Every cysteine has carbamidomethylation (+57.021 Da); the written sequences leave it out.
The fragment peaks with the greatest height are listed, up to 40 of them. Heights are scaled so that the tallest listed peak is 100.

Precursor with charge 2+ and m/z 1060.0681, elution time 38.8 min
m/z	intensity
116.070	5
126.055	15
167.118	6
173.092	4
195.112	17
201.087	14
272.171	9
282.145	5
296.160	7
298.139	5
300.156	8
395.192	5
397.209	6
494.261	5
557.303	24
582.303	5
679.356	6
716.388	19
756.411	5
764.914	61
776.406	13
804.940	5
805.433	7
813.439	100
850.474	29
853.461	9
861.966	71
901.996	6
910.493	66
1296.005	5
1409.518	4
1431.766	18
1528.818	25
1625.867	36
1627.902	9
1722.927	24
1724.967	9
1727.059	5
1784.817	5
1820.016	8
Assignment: EAVPPPPPQNNKPPVPSTPR
Match probability: 90%
Other possibilities: none close
PTMs: none
Precursor error: -0.3 ppm
Backbone bonds with an ion: 9 of 19
Protein: WAS/WASL-interacting protein family member 1 (WIPF1, O43516)
Organism: Homo sapiens
Matched peaks: internal PP-CO at 167.118, a2 at 173.092, internal PP at 195.112, b2 at 201.087, y2 at 272.171, b3-H2O at 282.145, b3 at 300.156, b4 at 397.209, b5 at 494.261, y5 at 557.303, internal PQNNK at 582.303, internal PPQNNK at 679.356, y13(2+) at 716.388, y14(2+) at 764.914, y15(2+) at 813.439, y8 at 850.474, y16-NH3(2+) at 853.461, y16(2+) at 861.966, y17(2+) at 910.493, y13 at 1431.766, y14 at 1528.818, y15 at 1625.867, y16 at 1722.927

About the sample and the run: Material from Homo sapiens was analysed. The sample: clinical group: histologically normal; time: adult; material: CD8+ T cells; extract: SDS-PAGE gel protein fractionation; method: gel fractionation, LTQ Orbitrap Elite; fraction: 12. Peptides were produced with trypsin as the protease. Ions fragmented via HCD.